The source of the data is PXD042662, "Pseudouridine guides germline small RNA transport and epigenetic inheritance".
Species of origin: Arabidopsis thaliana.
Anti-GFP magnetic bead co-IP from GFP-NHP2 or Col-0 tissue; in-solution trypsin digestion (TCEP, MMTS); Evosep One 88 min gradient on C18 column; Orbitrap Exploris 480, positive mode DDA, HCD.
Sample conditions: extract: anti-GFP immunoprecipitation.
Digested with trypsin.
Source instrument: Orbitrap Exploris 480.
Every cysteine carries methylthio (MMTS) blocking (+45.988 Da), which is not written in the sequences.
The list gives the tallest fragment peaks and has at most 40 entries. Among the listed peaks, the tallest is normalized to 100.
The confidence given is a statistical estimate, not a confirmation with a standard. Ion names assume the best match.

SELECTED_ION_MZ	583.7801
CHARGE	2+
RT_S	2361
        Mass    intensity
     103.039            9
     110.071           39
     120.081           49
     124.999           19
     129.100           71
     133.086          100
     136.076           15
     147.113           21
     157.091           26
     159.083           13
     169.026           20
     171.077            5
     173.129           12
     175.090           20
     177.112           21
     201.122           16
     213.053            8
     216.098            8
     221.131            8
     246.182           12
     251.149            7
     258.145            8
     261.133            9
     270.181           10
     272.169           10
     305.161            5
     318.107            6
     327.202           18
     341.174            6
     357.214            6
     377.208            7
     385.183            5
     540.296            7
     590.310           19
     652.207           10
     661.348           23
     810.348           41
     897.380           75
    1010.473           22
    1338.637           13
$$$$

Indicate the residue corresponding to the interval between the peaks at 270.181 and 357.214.
Taking the difference yields 87.033, in agreement with serine (S), residue mass 87.032.

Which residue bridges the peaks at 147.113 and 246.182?
Measured gap 99.069 versus residue mass 99.068: a match to valine (V).

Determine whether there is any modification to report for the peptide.
None to report.

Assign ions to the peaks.
129.100 [a2], 147.113 [y1], 246.182 [y2], 270.181 [b3], 357.214 [b4], 590.310 [y5], 661.348 [y6], 810.348 [y7], 897.380 [y8], 1010.473 [y9]

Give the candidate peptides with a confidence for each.
GVLSCASQEVK
Reliability: 99%